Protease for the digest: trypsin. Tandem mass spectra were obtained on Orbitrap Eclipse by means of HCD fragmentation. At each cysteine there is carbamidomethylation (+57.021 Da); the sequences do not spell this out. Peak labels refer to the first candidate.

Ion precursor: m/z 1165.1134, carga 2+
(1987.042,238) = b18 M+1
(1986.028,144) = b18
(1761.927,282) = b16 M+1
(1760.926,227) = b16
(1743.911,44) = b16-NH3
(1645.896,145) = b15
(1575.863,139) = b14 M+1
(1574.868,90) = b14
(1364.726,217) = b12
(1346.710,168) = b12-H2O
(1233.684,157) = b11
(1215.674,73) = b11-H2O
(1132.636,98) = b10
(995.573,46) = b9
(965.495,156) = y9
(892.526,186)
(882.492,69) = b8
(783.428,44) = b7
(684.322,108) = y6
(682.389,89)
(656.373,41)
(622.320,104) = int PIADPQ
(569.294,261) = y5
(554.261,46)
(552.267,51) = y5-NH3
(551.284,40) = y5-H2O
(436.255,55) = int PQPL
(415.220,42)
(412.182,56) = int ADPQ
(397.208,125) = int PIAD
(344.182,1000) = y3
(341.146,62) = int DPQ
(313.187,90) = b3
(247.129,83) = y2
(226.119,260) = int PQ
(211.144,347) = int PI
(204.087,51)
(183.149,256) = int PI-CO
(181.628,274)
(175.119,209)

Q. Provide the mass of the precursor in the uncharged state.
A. M = (m/z − 1.00728) × 2 = 2328.212 Da.

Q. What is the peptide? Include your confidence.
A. ALQLLDEVLHTMPIADPQPLD
Conf.: 0.99

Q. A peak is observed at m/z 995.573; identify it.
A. m/z 995.573 is identified as b9, representing the first 9 residues (ALQLLDEVL), charge 1+.

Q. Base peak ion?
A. The ion y3 accounts for m/z 344.182: the last 3 residues (PLD), charge 1+.

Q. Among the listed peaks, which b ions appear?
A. b3, b7, b8, b9, b10, b11, b12, b14, b15, b16 and b18.